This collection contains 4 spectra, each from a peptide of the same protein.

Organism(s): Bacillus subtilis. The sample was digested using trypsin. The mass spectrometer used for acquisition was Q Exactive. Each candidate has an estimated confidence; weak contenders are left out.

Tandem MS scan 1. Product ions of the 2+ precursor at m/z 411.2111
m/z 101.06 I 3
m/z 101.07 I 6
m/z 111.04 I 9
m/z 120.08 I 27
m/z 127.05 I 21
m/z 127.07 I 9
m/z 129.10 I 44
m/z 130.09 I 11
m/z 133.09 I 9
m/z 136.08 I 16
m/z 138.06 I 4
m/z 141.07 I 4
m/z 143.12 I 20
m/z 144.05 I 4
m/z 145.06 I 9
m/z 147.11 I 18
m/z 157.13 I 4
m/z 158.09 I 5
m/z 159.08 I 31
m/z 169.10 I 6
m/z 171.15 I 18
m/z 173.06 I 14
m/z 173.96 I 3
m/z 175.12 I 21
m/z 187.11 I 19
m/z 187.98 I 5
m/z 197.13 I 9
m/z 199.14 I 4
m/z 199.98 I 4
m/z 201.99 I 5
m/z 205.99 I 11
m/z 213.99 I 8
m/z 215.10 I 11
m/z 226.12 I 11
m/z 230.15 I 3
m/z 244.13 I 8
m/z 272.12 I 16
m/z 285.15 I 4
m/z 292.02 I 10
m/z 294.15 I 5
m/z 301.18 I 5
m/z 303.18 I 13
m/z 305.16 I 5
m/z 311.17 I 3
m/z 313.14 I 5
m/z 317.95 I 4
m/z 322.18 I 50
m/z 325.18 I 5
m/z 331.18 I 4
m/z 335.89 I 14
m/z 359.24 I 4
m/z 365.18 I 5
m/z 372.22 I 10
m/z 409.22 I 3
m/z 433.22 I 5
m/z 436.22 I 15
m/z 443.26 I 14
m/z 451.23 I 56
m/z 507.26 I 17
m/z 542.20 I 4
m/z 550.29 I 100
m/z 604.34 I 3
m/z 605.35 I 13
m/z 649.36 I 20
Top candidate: GDVVEFR
ID confidence: 98%
Annotated peaks:
  175.12 y(1)
  322.18 y(2)
  451.23 y(3)
  550.29 y(4)
  649.36 y(5)
  325.18 y(5)++
  173.06 b(2)
  272.12 b(3)
  158.09 y(1)-NH3
  305.16 y(2)-NH3
  433.22 y(3)-H2O
  145.06 a(2)
  244.13 a(3)
  171.15 internal VV-CO
  187.11 internal DV-CO
  199.14 internal VV
  215.10 internal DV
  120.08 Imm-F

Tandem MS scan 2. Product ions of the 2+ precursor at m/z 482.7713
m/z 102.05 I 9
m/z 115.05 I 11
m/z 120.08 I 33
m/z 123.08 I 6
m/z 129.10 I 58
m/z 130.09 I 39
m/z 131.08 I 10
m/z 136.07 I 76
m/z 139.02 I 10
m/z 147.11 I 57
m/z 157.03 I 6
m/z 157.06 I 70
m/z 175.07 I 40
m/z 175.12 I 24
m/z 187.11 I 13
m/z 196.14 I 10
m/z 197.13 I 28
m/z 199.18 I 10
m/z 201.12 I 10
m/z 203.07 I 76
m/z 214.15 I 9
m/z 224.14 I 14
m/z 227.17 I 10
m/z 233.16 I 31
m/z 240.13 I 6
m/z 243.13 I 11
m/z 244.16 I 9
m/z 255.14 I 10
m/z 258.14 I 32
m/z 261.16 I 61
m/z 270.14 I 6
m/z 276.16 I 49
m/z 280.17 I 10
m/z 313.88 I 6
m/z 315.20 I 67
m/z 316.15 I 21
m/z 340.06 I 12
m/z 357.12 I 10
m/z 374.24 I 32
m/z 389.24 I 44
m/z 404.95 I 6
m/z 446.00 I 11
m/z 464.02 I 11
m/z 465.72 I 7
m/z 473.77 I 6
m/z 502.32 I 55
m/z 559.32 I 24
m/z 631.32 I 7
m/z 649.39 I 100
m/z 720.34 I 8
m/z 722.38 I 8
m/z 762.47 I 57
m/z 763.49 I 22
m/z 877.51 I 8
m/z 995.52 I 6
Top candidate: SDIFLIEK
ID confidence: 99%
Annotated peaks:
  147.11 y(1)
  276.16 y(2)
  389.24 y(3)
  502.32 y(4)
  649.39 y(5)
  762.47 y(6)
  877.51 y(7)
  203.07 b(2)
  316.15 b(3)
  129.10 y(1)-H2O
  130.09 y(1)-NH3
  258.14 y(2)-H2O
  175.07 a(2)
  473.77 prec-H2O++
  199.18 internal LI-CO
  227.17 internal LI
  233.16 internal IF-CO
  243.13 internal IE
  261.16 internal IF
  374.24 internal IFL
  102.05 Imm-E
  120.08 Imm-F

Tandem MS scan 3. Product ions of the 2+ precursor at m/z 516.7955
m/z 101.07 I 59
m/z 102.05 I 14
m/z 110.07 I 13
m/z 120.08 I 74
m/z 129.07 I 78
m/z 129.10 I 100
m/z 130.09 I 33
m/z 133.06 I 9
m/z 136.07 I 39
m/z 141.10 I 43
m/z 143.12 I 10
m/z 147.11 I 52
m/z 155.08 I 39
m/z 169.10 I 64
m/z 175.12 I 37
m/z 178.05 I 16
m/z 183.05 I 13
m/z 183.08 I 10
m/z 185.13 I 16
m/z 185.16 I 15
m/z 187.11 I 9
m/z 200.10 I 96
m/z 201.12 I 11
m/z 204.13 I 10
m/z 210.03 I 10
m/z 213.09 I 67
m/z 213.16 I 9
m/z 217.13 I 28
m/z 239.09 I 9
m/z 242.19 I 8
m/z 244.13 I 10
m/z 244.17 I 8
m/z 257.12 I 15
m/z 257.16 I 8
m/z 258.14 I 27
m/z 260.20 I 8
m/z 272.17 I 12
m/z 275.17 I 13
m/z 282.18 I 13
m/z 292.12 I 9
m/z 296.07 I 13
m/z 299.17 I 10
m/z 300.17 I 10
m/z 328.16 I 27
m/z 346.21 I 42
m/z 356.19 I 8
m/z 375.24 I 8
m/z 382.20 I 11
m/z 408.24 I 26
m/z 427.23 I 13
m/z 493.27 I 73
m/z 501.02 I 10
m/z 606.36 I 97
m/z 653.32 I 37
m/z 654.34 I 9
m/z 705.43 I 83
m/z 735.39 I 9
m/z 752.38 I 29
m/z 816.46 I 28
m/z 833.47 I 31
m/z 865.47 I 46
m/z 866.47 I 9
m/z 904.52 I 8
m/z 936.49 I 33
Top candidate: AGAQVIFAQK
ID confidence: 99%
Annotated peaks:
  147.11 y(1)
  275.17 y(2)
  346.21 y(3)
  493.27 y(4)
  606.36 y(5)
  705.43 y(6)
  833.47 y(7)
  904.52 y(8)
  129.07 b(2)
  200.10 b(3)
  328.16 b(4)
  427.23 b(5)
  129.10 y(1)-H2O
  130.09 y(1)-NH3
  257.16 y(2)-H2O
  258.14 y(2)-NH3
  816.46 y(7)-NH3
  101.07 a(2)
  300.17 a(4)
  185.16 internal VI-CO
  213.16 internal VI
  257.12 internal GAQ
  299.17 internal AQV
  356.19 internal GAQV
  120.08 Imm-F

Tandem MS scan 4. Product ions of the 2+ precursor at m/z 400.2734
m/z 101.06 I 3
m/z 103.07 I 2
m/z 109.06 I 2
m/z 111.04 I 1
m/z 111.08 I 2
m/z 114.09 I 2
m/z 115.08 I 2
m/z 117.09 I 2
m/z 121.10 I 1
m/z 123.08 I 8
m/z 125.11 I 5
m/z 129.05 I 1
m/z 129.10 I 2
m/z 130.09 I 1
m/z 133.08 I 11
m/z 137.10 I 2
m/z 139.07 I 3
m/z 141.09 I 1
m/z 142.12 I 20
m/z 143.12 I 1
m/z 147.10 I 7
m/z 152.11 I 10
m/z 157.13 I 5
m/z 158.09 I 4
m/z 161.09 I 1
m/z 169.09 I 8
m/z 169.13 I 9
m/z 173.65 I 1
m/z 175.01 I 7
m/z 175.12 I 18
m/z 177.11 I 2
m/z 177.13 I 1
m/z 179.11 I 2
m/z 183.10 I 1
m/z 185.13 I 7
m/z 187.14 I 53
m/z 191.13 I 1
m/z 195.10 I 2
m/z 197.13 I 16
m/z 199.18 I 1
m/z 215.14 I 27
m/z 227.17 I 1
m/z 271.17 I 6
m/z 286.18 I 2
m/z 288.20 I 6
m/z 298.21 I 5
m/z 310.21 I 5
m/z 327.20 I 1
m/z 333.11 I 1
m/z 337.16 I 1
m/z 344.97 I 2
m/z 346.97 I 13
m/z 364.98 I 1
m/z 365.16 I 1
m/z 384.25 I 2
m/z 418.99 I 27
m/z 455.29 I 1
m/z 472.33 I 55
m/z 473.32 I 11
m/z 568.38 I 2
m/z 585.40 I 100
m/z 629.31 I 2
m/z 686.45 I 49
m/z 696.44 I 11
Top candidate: LTLALLR
ID confidence: 99%
Annotated peaks:
  175.12 y(1)
  288.20 y(2)
  472.33 y(4)
  585.40 y(5)
  686.45 y(6)
  215.14 b(2)
  158.09 y(1)-NH3
  271.17 y(2)-NH3
  384.25 y(3)-NH3
  455.29 y(4)-NH3
  568.38 y(5)-NH3
  197.13 b(2)-H2O
  310.21 b(3)-H2O
  187.14 a(2)
  157.13 internal LA-CO
  185.13 internal LA
  199.18 internal LL-CO
  227.17 internal LL
  286.18 internal TLA
  298.21 internal LAL

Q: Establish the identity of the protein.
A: Ribonuclease J2 (rnjB, O31760).

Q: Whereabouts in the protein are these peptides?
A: LTLALLR (99-105), AGAQVIFAQK (352-361), SDIFLIEK (411-418), GDVVEFR (419-425).

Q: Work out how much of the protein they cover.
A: The sequence coverage is 32 of 555 residues, equal to 6%.